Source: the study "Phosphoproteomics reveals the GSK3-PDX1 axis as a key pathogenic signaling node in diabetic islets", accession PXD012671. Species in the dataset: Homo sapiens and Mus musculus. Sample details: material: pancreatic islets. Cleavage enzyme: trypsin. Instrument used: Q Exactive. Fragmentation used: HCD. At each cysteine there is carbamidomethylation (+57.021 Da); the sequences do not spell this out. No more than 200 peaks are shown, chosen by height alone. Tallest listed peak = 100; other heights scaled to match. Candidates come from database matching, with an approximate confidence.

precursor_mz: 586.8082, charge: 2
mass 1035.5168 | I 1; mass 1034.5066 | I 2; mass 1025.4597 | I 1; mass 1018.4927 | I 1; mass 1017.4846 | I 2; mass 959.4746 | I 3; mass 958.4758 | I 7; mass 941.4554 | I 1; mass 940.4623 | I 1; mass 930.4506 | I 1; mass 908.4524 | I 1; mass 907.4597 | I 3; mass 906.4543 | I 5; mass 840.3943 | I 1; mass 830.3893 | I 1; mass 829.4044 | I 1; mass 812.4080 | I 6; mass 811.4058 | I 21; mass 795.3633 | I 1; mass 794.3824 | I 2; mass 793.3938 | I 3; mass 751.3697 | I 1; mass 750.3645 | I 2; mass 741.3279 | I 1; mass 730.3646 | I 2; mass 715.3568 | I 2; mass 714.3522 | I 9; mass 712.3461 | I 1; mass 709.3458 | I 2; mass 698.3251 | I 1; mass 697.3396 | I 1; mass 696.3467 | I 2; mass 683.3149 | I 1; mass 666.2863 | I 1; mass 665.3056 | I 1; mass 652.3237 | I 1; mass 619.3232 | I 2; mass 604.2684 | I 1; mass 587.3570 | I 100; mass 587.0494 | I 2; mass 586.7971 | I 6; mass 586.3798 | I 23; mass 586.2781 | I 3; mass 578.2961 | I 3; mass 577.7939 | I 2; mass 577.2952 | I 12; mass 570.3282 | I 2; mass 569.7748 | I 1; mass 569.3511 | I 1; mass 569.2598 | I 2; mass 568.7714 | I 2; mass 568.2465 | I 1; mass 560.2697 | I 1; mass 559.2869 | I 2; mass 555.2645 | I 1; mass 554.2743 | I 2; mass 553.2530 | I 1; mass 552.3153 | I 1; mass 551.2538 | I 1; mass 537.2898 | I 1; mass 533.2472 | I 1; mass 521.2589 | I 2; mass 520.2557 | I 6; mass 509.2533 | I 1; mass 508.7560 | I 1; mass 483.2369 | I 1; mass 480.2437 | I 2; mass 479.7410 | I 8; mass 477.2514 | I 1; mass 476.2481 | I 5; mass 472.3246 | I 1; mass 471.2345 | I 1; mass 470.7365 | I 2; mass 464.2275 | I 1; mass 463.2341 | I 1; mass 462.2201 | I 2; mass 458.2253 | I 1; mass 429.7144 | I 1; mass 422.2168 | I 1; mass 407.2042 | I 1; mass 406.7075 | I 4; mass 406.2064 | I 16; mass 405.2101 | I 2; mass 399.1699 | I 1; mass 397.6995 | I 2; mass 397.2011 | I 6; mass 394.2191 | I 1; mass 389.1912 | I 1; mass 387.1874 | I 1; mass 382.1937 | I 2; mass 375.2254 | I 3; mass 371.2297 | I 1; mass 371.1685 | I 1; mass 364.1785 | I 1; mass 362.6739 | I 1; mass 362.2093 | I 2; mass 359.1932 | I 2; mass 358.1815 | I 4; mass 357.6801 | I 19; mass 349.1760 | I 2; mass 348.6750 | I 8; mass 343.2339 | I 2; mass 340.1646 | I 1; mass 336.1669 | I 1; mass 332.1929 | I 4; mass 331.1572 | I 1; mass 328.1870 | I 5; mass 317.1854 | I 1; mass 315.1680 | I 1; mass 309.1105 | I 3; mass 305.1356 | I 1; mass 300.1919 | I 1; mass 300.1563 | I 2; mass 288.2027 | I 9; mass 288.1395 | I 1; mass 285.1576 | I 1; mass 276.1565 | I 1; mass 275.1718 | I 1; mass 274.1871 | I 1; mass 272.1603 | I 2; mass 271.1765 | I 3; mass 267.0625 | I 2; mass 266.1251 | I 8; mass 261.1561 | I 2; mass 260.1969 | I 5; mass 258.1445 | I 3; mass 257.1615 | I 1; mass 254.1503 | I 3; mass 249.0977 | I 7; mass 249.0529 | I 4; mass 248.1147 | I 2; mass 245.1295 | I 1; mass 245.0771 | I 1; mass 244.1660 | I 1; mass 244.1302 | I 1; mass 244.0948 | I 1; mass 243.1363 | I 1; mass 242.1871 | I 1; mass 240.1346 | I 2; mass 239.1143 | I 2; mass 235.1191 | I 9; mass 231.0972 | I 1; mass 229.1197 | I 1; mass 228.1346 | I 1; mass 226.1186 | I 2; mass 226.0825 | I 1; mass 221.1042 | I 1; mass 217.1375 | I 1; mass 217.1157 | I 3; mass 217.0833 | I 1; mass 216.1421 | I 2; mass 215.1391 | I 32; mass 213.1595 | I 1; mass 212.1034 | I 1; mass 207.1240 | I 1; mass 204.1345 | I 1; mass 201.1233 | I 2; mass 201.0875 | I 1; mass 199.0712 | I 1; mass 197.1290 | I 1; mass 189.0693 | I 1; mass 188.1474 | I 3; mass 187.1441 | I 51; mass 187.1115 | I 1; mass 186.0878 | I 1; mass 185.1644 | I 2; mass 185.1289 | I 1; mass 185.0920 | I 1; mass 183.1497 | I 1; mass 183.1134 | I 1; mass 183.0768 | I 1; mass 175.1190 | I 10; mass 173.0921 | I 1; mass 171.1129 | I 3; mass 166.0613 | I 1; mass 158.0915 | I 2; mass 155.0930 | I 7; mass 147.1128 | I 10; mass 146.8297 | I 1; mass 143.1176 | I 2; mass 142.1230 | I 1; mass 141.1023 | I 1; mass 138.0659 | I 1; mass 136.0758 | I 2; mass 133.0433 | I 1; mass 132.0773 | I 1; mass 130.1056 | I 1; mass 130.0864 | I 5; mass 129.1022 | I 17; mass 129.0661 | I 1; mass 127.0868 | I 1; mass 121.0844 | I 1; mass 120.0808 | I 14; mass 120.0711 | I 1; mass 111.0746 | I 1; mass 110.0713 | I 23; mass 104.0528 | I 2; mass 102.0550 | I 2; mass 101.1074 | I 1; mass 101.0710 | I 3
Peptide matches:
- TIFPHTAGSNK - very high, 99%
Monoisotopic mass: 1171.5986 Da | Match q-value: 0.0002 | Taxon: Homo sapiens | Order not fixed by the main ion series: T1-I2, G8-S9
Annotation:
* 101.0710 = int(AG-CO)
* 101.1074 = immonium K
* 110.0713 = immonium H
* 111.0746 = immonium H iso1
* 120.0808 = immonium F
* 121.0844 = immonium F iso1
* 129.0661 = int(AG)
* 129.1022 = y1-H2O
* 130.0864 = y1-NH3
* 130.1056 = y1-H2O iso1
* 147.1128 = y1
* 173.0921 = int(TA)
* 187.1441 = a2
* 188.1474 = a2 iso1
* 197.1290 = b2-H2O
* 207.1240 = int(PH-CO)
* 215.1391 = b2
* 216.1421 = b2 iso1
* 221.1042 = int(HT-H2O)
* 235.1191 = int(PH)
* 239.1143 = int(HT)
* 244.1302 = y2-NH3
* 245.1295 = int(FP)
* 261.1561 = y2
* 336.1669 = int(PHT)
* 348.6750 = y7-H2O^2+
* 349.1760 = y7-H2O^2+ iso1
* 357.6801 = y7^2+
* 358.1815 = y7^2+ iso1
* 362.2093 = b3
* 397.2011 = y8-H2O^2+
* 397.6995 = y8-H2O^2+ iso1
* 405.2101 = y4
* 406.2064 = y8^2+
* 406.7075 = y8^2+ iso1
* 407.2042 = int(PHTA)
* 464.2275 = int(PHTAG)
* 470.7365 = y9-H2O^2+
* 471.2345 = y9-H2O^2+ iso1
* 476.2481 = y5
* 477.2514 = y5 iso1
* 479.7410 = y9^2+
* 480.2437 = y9^2+ iso1
* 483.2369 = int(FPHT)
* 551.2538 = int(PHTAGS)
* 559.2869 = y6-H2O
* 560.2697 = y6-NH3
* 577.2952 = y6
* 578.2961 = y6 iso1
* 696.3467 = y7-H2O
* 714.3522 = y7
* 715.3568 = y7 iso1
* 793.3938 = y8-H2O
* 794.3824 = y8-NH3
* 811.4058 = y8
* 812.4080 = y8 iso1
* 940.4623 = y9-H2O
* 941.4554 = y9-NH3
* 958.4758 = y9
* 959.4746 = y9 iso1